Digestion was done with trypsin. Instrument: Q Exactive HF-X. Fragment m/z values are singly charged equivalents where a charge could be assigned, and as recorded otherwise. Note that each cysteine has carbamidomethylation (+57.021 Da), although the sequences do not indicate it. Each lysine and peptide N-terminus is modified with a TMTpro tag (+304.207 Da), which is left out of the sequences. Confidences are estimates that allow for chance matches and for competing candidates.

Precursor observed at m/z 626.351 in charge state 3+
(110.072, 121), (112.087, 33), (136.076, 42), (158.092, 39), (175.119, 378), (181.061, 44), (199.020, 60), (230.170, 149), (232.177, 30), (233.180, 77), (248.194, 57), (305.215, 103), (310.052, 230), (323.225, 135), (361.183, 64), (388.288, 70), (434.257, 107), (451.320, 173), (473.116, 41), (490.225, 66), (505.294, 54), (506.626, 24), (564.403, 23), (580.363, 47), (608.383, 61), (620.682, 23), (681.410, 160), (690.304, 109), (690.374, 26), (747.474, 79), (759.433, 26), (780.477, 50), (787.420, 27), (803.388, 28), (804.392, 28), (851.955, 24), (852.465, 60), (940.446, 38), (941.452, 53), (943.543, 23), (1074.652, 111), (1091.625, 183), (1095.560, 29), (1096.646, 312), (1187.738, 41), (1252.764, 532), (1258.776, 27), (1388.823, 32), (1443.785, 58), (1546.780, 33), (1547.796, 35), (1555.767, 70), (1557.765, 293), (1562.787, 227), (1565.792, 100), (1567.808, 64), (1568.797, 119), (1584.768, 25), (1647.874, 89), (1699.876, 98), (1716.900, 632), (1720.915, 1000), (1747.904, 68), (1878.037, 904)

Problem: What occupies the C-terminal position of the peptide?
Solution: Arginine, R.

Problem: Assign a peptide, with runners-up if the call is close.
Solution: EAKHIAEEADR
Probability correct: 99%

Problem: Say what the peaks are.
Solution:
175.119 y1
361.183 y3
490.225 y4
690.304 y6
803.388 y7
940.446 y8
1443.785 y10
434.257 b1
505.294 b2
1074.652 b4
1187.738 b5
1258.776 b6
158.092 y1-NH3
110.072 imm. H
112.087 imm. R-NH3
305.215 cleaved tag
804.392 y7 iso1

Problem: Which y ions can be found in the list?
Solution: y1, y3, y4, y6, y7, y8 and y10.